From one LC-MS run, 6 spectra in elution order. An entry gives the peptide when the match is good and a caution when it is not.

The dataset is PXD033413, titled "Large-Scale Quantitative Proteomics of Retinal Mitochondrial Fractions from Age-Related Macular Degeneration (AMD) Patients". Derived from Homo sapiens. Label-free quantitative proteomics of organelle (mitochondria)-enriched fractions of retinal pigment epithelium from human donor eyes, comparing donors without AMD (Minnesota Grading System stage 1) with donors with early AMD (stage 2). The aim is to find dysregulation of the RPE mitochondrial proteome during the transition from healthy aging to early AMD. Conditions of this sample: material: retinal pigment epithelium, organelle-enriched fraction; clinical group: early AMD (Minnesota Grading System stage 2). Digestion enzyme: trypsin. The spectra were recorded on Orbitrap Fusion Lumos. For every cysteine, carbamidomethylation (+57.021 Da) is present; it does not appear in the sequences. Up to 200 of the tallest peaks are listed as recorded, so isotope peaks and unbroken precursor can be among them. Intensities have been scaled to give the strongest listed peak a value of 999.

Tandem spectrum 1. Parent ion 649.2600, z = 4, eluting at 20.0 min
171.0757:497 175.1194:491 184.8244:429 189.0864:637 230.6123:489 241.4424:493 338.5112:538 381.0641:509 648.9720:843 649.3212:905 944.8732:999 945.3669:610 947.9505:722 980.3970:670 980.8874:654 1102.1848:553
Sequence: STETSEAGEEEEDHEGDSENKER [low]
Precursor neutral mass: 2593.011 Da
Peak assignments: b2-H2O (171.0757), y1 (175.1194), b2 (189.0864), y16^2+ (944.8732), y16^2+ isotope (945.3669), y17^2+ (980.3970)

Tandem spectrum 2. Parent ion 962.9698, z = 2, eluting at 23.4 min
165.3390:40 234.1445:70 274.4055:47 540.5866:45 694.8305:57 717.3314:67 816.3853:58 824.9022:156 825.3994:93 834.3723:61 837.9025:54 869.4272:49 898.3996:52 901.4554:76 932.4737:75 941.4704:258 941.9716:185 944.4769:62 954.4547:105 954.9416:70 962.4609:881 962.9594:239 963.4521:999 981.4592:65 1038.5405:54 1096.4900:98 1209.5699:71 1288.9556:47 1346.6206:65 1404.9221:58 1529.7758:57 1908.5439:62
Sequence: SKEEQELHDIHSTRSK via the M+1 peak [very low]; or SKEEQ(deam)ELHDIHSTRSK [very low]; or TDGAAPNVAPSDVGGGGGRNR [very low]
Precursor neutral mass: 1923.925 Da (M+1 peak)
Peak assignments, taking the likeliest candidate: y2 (234.1445), b12^2+ (717.3314), b8 (981.4592), b9 (1096.4900), b10 (1209.5699), b11 (1346.6206)

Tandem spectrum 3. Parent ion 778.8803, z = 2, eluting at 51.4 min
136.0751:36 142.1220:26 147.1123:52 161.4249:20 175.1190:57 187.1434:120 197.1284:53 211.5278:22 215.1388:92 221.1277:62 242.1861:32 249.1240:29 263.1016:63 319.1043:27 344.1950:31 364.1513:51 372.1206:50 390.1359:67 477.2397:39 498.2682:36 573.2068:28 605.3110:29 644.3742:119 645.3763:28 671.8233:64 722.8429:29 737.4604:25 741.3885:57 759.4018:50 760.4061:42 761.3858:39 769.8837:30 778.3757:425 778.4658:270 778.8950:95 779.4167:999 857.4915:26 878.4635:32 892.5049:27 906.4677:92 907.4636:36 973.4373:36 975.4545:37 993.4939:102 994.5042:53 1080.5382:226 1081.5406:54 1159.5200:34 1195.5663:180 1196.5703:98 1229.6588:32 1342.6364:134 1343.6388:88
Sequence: LTFDSSFS(fo)PNTGKK [fairly high]
PTMs: formylation on S8
Precursor error: -3.7 ppm
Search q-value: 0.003
Protein match: Non-selective voltage-gated ion channel VDAC1 (VDAC1, P21796)
Species: Homo sapiens
Precursor neutral mass: 1555.746 Da
Peak assignments: y1 (147.1123), a2 (187.1434), b2-H2O (197.1284), b2 (215.1388), internal-TF-CO (221.1277), internal-TF (249.1240), internal-FD (263.1016), b3-H2O (344.1950), internal-TFD (364.1513), b4 (477.2397), internal-PNTGK (498.2682), y6 (644.3742), y6 isotope (645.3763), y12^2+ (671.8233), y7-H2O (741.3885), y7 (759.4018), y7 isotope (760.4061), parent-H2O^2+ (769.8837), y8 (906.4677), y8 isotope (907.4636), y9 (993.4939), y9 isotope (994.5042), y10 (1080.5382), y10 isotope (1081.5406), y11 (1195.5663), y11 isotope (1196.5703), y12 (1342.6364), y12 isotope (1343.6388)

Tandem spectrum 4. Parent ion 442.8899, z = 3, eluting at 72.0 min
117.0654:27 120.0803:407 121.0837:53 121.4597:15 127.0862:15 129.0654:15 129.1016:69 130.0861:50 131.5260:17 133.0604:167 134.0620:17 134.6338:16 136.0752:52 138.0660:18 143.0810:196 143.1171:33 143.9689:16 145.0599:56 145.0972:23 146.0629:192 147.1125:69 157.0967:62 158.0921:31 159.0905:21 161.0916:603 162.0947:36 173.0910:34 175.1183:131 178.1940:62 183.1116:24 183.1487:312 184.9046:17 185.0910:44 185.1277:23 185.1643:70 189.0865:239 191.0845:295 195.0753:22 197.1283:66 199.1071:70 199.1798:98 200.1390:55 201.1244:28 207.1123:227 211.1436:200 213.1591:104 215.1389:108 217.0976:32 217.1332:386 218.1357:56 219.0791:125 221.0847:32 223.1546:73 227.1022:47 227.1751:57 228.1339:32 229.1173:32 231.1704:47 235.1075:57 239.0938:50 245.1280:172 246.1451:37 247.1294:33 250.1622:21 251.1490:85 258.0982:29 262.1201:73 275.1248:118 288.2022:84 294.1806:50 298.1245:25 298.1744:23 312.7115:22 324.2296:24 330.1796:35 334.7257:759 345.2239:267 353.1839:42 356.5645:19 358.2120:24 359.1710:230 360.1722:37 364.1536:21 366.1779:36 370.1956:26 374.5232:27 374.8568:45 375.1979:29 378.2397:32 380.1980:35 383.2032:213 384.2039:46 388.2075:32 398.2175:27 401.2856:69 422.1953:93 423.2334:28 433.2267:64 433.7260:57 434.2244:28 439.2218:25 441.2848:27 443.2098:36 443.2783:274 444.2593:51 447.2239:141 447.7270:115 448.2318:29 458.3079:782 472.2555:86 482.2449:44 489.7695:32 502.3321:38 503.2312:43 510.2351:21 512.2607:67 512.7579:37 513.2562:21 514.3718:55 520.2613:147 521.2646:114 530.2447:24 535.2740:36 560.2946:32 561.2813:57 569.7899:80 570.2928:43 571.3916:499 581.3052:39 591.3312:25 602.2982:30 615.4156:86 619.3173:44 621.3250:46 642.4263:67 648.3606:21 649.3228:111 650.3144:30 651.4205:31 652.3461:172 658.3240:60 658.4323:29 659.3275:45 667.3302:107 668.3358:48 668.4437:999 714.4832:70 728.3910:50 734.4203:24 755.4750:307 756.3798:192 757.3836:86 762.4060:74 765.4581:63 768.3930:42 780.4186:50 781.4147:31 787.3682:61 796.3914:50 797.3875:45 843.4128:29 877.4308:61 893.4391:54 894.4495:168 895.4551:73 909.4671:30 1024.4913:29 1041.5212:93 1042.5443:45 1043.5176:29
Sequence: TSPFNLFHHIN [high]
PTMs: none
Precursor error: -2.9 ppm
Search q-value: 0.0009
Protein match: Retinoid isomerohydrolase (RPE65, Q16518)
Species: Homo sapiens
Precursor neutral mass: 1325.648 Da
Termini: one end was not made by the enzyme
Peak assignments: imm(F) (120.0803), imm(F) isotope (121.0837), y1 (133.0604), y1 isotope (134.0620), a2 (161.0916), a2 isotope (162.0947), b2 (189.0865), y2-H2O (228.1339), y2-NH3 (229.1173), y2 (246.1451), y3-NH3 (366.1779), y9^3+ (380.1980), y3 (383.2032), y3 isotope (384.2039), y7-NH3^2+ (439.2218), y4-NH3 (503.2312), y4 (520.2613), y9-NH3^2+ (561.2813), y9^2+ (569.7899), y9^2+ isotope (570.2928), y5 (667.3302), y5 isotope (668.3358), y6 (780.4186), y7-NH3 (877.4308), y7 (894.4495), y7 isotope (895.4551), y8-NH3 (1024.4913), y8 (1041.5212)

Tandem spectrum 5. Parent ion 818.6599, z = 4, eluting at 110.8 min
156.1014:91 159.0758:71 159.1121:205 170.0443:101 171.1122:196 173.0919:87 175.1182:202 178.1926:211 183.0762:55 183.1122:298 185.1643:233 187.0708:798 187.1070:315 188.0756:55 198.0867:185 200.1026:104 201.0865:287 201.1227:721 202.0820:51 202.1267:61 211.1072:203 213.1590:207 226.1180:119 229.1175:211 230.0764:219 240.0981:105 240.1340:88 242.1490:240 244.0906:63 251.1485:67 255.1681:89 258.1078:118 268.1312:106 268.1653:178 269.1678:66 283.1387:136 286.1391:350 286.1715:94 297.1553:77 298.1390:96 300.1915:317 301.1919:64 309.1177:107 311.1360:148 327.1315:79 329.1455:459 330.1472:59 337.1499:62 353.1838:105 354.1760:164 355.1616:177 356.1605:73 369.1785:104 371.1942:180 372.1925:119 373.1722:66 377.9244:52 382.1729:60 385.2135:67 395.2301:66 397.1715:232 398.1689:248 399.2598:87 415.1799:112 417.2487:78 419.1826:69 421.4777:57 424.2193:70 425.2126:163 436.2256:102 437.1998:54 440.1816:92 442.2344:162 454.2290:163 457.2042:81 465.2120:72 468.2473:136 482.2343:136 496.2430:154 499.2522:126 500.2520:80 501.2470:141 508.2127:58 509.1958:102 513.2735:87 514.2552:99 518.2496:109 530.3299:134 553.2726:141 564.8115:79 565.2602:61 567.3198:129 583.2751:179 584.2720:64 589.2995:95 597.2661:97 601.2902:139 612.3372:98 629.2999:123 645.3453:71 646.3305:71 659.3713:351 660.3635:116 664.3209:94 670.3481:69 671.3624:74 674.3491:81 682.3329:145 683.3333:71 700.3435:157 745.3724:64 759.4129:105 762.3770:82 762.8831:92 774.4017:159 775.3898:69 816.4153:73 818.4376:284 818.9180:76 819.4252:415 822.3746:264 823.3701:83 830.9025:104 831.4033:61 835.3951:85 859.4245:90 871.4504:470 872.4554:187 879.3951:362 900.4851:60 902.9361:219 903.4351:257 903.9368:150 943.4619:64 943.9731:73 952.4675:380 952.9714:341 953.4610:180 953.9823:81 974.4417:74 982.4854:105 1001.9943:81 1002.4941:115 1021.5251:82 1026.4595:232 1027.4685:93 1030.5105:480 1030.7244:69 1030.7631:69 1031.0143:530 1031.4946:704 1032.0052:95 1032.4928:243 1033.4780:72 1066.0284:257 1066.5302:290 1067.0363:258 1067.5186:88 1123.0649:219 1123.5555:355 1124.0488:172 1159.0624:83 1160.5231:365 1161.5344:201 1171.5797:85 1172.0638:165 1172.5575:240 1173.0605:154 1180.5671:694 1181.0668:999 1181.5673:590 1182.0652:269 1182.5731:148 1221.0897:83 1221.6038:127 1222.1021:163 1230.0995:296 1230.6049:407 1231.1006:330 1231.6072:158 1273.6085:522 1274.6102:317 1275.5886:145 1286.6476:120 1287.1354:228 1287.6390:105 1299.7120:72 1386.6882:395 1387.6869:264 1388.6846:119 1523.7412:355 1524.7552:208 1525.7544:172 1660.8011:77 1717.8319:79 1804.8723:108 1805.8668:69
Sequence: EVGEVSVLVN(deam)NAGVVSGHHLLECPDELIER [low]; or EVGEVSVLVNN(deam)AGVVSGHHLLECPDELIER [low]
The peaks do not settle the modification site.
Protein match: Retinol dehydrogenase 10 (RDH10, Q8IZV5)
Species: Homo sapiens
Precursor neutral mass: 3270.610 Da
Peak assignments, taking the likeliest candidate: internal-GE-CO (159.0758), internal-VS-CO (159.1121), y1 (175.1182), internal-VL-CO (185.1643), internal-GE (187.0708), internal-VS (187.1070), internal-GE isotope (188.0756), a2 (201.1227), internal-N(deam)N-CO (202.0820), a2 isotope (202.1267), b2-H2O (211.1072), internal-VL (213.1590), b2 (229.1175), internal-N(deam)N (230.0764), internal-HL (251.1485), b3-H2O (268.1312), b3 (286.1391), internal-SVL (300.1915), internal-SVL isotope (301.1919), internal-VN(deam)N (329.1455), internal-VN(deam)N isotope (330.1472), internal-GEVS (373.1722), b4-H2O (397.1715), internal-VSVL (399.2598), b4 (415.1799), y3 (417.2487), y7^2+ (436.2256), b5-H2O (496.2430), b5 (514.2552), y4 (530.3299), b6-H2O (583.2751), b6 (601.2902), y5 (659.3713), b7-H2O (682.3329), b7-H2O isotope (683.3333), b7 (700.3435), y12^2+ (762.3770), y12^2+ isotope (762.8831), y6 (774.4017), y13^2+ (830.9025), y13^2+ isotope (831.4033), y14^2+ (859.4245), y7 (871.4504), y7 isotope (872.4554), y15^2+ (902.9361), y15^2+ isotope (903.4351), y15^2+ 2nd isotope (903.9368), b19^2+ (943.4619), y16^2+ (952.4675), y16^2+ isotope (952.9714), y17^2+ (1001.9943), y17^2+ isotope (1002.4941), y18-H2O^2+ (1021.5251), y18^2+ (1030.5105), y18^2+ isotope (1031.0143), y8 (1031.4946), y8 isotope (1032.4928), y19^2+ (1066.0284), y19^2+ isotope (1066.5302), y19^2+ 2nd isotope (1067.0363), y20^2+ (1123.0649), b11-H2O (1123.5555), y9 (1160.5231), y9 isotope (1161.5344), y21-H2O^2+ (1171.5797), y21-NH3^2+ (1172.0638), y21-NH3^2+ isotope (1172.5575), y21-NH3^2+ 2nd isotope (1173.0605), y21^2+ (1180.5671), y21^2+ isotope (1181.0668), y21^2+ 2nd isotope (1181.5673), y21^2+ 3rd isotope (1182.0652), y22-H2O^2+ (1221.0897), y22^2+ (1230.0995), y22^2+ isotope (1230.6049), y22^2+ 2nd isotope (1231.1006), y22^2+ 3rd isotope (1231.6072), y10 (1273.6085), y10 isotope (1274.6102), y23^2+ (1286.6476), y11 (1386.6882), y11 isotope (1387.6869), y11 2nd isotope (1388.6846), y12 (1523.7412), y12 isotope (1524.7552), y12 2nd isotope (1525.7544), y13 (1660.8011), y14 (1717.8319), y15 (1804.8723), y15 isotope (1805.8668)

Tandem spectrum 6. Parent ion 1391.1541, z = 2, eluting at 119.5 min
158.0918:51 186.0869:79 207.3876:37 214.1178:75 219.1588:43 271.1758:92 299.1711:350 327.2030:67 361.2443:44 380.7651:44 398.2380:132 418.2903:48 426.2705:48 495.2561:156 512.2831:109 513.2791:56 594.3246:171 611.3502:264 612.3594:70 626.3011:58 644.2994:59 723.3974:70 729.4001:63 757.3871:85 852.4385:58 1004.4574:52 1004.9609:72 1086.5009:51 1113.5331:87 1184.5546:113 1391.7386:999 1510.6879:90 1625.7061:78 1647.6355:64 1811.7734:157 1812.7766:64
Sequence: NALVNVYPVGEDYYACTETNFITK [high]
PTMs: only the fixed ones
Precursor error: -2.4 ppm
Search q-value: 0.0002
Protein match: Retinoid isomerohydrolase (RPE65, Q16518)
Species: Homo sapiens
Precursor neutral mass: 2780.294 Da
Termini: one end was not made by the enzyme
Peak assignments: a2 (158.0918), b2 (186.0869), internal-VN (214.1178), a3 (271.1758), b3 (299.1711), internal-LVN (327.2030), y3 (361.2443), b4 (398.2380), internal-LVNV (426.2705), b5-NH3 (495.2561), b5 (512.2831), b6-NH3 (594.3246), b6 (611.3502), b6 isotope (612.3594), y6 (723.3974), b7-NH3 (757.3871), y7 (852.4385), y17^2+ (1004.4574), y17^2+ isotope (1004.9609), y9 (1113.5331), y10 (1184.5546), y12 (1510.6879), y13 (1625.7061), y15 (1811.7734), y15 isotope (1812.7766)